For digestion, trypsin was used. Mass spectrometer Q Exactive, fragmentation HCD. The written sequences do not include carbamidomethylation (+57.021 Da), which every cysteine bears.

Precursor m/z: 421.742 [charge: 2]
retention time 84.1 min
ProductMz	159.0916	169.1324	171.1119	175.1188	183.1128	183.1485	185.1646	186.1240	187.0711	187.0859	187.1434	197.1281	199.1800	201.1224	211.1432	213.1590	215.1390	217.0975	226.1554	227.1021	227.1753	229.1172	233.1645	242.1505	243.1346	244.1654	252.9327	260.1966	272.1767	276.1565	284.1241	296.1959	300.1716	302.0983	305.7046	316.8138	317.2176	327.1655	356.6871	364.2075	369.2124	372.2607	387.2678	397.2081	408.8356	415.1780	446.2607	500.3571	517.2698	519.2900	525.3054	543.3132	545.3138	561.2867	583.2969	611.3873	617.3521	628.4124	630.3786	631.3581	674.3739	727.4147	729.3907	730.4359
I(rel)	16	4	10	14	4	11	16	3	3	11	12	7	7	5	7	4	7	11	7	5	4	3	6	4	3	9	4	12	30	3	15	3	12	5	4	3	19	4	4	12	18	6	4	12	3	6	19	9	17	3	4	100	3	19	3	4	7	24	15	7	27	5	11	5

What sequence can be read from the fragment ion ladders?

Precursor: m/z 421.742; charge: 2+; neutral mass: 841.469 Da.

We read the y series from the C-terminus, starting from water plus a proton (19.018):
y2 260.1966: +241.1788 = a gap, perhaps K + L/I
y3 317.2176: +57.0210 = G
y4 446.2607: +129.0431 = E
y5 543.3132: +97.0525 = P
y6 729.3907: +186.0775 = W
Mass difference, last y ion to MH+: 113.09 = L/I

These singly charged ions give only part of the sequence: LWPEG(241.1788 Da). Each L may be isoleucine.

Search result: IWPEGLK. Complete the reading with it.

LK weighs 241.179, for the gap of 241.1788.
Calculated mass 841.470 Da; observed 841.469 Da.

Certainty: 98%
Ions assigned:
159.09: imm. W
260.20: y2
272.18: a2
284.12: PEG internal
300.17: b2
317.22: y3
356.69: y6-NH3++
397.21: PEGL internal
446.26: y4
525.31: y5-H2O
543.31: y5
729.39: y6